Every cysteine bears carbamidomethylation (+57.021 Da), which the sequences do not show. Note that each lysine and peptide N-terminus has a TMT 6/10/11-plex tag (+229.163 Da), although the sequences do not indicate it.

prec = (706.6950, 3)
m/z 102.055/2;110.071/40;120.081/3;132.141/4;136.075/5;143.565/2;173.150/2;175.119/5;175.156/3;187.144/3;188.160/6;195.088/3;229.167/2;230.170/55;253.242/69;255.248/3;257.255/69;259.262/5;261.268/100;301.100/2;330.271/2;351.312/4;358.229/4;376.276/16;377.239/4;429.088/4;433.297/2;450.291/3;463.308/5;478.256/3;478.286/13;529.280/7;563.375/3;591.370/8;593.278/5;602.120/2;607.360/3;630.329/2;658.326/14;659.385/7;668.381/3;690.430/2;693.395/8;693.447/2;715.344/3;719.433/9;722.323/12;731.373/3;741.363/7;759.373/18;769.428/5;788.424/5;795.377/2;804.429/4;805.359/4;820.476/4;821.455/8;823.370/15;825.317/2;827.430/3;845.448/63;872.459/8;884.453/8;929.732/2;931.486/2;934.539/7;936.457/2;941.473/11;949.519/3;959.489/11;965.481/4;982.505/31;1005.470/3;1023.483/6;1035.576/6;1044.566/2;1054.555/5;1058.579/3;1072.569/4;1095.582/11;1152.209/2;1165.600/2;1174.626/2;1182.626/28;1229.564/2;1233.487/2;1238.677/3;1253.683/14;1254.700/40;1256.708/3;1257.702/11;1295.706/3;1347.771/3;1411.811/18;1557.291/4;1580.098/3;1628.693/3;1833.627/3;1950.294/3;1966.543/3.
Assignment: M(ox)TDETISLHGENSLIGR
Confidence: 99%
Chemical formula: C85[13C]4H149N24[15N]O32S
Fragment annotation: imm. E at 102.055 | imm. H at 110.071 | y1 at 175.119 | intact tag at 230.170 | b2 at 478.256 | b3-64 at 529.280 | b3 at 593.278 | b4-64 at 658.326 | y6 at 659.385 | b4 at 722.323 | b5-64 at 759.373 | y7 at 788.424 | a5 at 795.377 | b5-18 at 805.359 | b5 at 823.370 | y8-18 at 827.430 | y8 at 845.448 | b6-64 at 872.459 | b6 at 936.457 | b7-64 at 959.489 | y9-17 at 965.481 | y9 at 982.505 | b7-18 at 1005.470 | b7 at 1023.483 | b8-64 at 1072.569 | y10 at 1095.582 | y11-17 at 1165.600 | y11 at 1182.626 | y12 at 1295.706

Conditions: The analysed material came from Mytilus galloprovincialis. Conditions of this sample: run type: fraction series; material: gills; mixed conditions: control, solvent control (acetone) and TDCPP 10 µg/L at 7 and 28 days; extract: high pH reversed-phase peptide fraction; fraction: fraction 5. The peptides result from digestion with trypsin. Acquisition was done on LTQ Orbitrap Elite.